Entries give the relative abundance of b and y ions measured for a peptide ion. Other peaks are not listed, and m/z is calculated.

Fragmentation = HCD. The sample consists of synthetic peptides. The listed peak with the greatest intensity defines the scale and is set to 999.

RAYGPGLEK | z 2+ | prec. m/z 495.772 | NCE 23
{147.1128, 500} y1
{276.1554, 320} y2
{301.6559, 40} b6^2
{358.1979, 80} b7^2
{391.2088, 60} b3
{422.7192, 50} b8^2
{448.2303, 70} b4
{543.3137, 60} y5
{600.3351, 70} y6
{602.3045, 370} b6
{715.3886, 689} b7
{834.4356, 50} y8
{844.4312, 999} b8

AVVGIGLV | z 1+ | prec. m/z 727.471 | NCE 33
{171.1128, 390} b2
{231.1703, 70} y2
{270.1812, 210} b3
{288.1918, 140} y3
{327.2027, 999} b4
{401.2758, 40} y4
{440.2867, 270} b5
{497.3082, 220} b6
{557.3657, 120} y6
{610.3923, 60} b7

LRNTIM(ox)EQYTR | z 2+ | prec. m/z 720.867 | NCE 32
{175.1190, 999} y1
{270.1924, 463} b2
{276.1666, 196} y2
{384.2354, 82} b3
{439.2299, 155} y3
{485.2831, 62} b4
{567.2885, 896} y4
{598.3671, 330} b5
{696.3311, 391} y5
{745.4025, 72} b6
{843.3665, 268} y6
{874.4451, 340} b7
{956.4506, 185} y7
{1002.5037, 268} b8
{1057.4983, 82} y8
{1165.5670, 72} b9
{1171.5413, 402} y9
{1266.6147, 62} b10

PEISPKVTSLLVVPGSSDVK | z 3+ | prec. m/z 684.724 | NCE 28
{147.1128, 10} y1
{227.1026, 80} b2
{246.1812, 50} y2
{340.1867, 50} b3
{345.1768, 230} y7^2
{394.7111, 40} y8^2
{427.2187, 60} b4
{470.2609, 10} b9^2
{526.8030, 130} b10^2
{535.2722, 10} y5
{583.3450, 290} b11^2
{592.2937, 50} y6
{632.8792, 150} b12^2
{652.3665, 20} b6
{682.4134, 20} b13^2
{689.3464, 999} y7
{751.4349, 30} b7
{788.4149, 230} y8
{852.4825, 20} b8
{887.4833, 160} y9
{939.5146, 20} b9
{1000.5673, 50} y10
{1052.5986, 110} b10
{1165.6827, 150} b11
{1264.7511, 80} b12
{1363.8196, 30} b13

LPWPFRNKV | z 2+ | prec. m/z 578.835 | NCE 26
{211.1441, 200} b2
{246.1812, 60} y2
{380.7269, 60} y6^2
{397.2234, 200} b3
{473.7665, 440} y7^2
{520.2954, 160} b8^2
{522.2929, 819} y8^2
{760.4464, 999} y6
{911.4886, 120} b7
{946.5258, 400} y7
{1043.5785, 80} y8

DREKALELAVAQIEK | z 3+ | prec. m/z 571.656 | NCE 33
{147.1128, 370} y1
{259.1526, 30} y4^2
{265.1401, 20} b4^2
{272.1353, 50} b2
{276.1554, 270} y2
{300.6586, 150} b5^2
{344.2054, 50} y6^2
{357.2007, 250} b6^2
{379.7240, 10} y7^2
{389.2395, 320} y3
{401.1779, 90} b3
{421.7220, 350} b7^2
{436.2660, 20} y8^2
{478.2640, 340} b8^2
{500.7873, 10} y9^2
{513.7825, 340} b9^2
{517.2980, 210} y4
{529.2729, 200} b4
{563.3168, 230} b10^2
{588.3351, 889} y5
{598.8353, 100} b11^2
{600.3100, 320} b5
{662.8646, 160} b12^2
{687.4036, 809} y6
{713.3940, 240} b6
{719.4066, 20} b13^2
{758.4407, 999} y7
{783.9279, 20} b14^2
{842.4366, 390} b7
{871.5247, 390} y8
{955.5208, 60} b8
{1000.5673, 140} y9
{1026.5579, 70} b9
{1113.6514, 20} y10
{1125.6262, 20} b10
{1196.6633, 30} b11
{1324.7219, 20} b12

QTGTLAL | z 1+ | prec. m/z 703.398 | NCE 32
{132.1019, 67} y1
{203.1390, 200} y2
{230.1135, 688} b2
{287.1350, 333} b3
{316.2231, 133} y3
{388.1827, 999} b4
{501.2667, 511} b5
{572.3038, 555} b6

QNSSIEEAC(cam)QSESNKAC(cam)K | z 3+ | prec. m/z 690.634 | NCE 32
{147.1128, 140} y1
{243.1088, 140} b2
{307.1435, 280} y2
{330.1408, 80} b3
{378.1806, 270} y3
{417.1729, 10} b4
{462.2162, 80} y8^2
{506.2755, 90} y4
{526.2455, 80} y9^2
{530.2569, 20} b5
{606.2608, 360} y10^2
{620.3185, 70} y5
{641.7794, 460} y11^2
{659.2995, 20} b6
{706.3007, 470} y12^2
{707.3505, 360} y6
{770.8220, 999} y13^2
{827.3640, 390} y14^2
{836.3931, 240} y7
{870.8800, 220} y15^2
{914.3960, 330} y16^2
{923.4251, 669} y8
{971.4175, 80} y17^2
{1051.4836, 210} y9
{1211.5143, 240} y10
{1234.5005, 30} b11
{1282.5514, 140} y11
{1411.5940, 90} y12
{1540.6366, 20} y13